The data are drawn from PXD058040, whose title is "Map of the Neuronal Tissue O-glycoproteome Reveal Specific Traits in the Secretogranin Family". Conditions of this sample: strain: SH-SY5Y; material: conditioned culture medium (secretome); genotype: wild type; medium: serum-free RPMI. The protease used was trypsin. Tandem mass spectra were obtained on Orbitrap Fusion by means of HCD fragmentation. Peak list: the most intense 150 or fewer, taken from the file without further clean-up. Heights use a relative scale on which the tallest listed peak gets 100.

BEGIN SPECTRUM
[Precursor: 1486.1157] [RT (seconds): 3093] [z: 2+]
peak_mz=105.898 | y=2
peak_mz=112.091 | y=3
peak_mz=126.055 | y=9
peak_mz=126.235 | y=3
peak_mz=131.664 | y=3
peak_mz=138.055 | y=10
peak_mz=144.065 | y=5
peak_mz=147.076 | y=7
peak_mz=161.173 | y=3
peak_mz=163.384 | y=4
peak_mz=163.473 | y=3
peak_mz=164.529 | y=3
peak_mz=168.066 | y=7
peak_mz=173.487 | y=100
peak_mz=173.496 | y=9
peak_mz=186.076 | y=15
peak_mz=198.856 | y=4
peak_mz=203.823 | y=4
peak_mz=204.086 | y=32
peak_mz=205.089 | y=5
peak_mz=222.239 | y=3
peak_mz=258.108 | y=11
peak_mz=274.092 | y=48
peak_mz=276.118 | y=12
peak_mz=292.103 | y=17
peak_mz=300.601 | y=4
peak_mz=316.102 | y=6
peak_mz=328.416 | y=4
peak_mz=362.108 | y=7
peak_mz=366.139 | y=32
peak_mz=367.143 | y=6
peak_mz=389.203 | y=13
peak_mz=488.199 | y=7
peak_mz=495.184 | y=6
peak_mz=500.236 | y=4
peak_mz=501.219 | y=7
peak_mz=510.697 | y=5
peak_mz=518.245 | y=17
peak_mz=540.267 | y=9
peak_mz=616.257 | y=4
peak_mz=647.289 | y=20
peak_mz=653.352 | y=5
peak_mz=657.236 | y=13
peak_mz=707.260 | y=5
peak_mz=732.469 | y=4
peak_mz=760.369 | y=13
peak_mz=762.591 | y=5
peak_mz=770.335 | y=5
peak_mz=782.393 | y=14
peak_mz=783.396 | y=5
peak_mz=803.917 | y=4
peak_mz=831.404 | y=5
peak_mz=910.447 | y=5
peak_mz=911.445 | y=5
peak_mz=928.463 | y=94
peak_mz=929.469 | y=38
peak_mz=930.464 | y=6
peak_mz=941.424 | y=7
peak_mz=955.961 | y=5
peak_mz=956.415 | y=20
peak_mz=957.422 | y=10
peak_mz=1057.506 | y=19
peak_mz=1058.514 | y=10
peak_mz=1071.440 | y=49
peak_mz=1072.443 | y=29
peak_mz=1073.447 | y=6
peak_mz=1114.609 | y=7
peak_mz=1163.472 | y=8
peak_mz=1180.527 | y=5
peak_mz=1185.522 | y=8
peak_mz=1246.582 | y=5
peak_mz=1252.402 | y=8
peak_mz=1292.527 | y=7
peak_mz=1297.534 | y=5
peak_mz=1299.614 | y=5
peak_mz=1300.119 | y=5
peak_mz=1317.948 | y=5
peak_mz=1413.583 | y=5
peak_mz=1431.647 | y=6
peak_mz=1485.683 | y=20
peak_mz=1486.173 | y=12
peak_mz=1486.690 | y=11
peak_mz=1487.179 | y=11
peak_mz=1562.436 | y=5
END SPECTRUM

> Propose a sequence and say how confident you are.
LPEWDEWDPEDEEDEEPALEELEQ
How sure: 99%
Next best: none

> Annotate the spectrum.
147.076,y1
258.108,y2-18
276.118,y2
389.203,y3
500.236,y4-18
501.219,y4-17
518.245,y4
540.267,int. PALEE
647.289,y5
653.352,int. PALEEL
760.369,y6
770.335,b6
831.404,y7
910.447,y8-18
911.445,y8-18 isotope
928.463,y8
929.469,y8 isotope
930.464,y8 2nd isotope
956.415,b7
957.422,b7 isotope
1057.506,y9
1058.514,y9 isotope
1071.440,b8
1072.443,b8 isotope
1073.447,b8 2nd isotope
1297.534,b10
1413.583,y12-17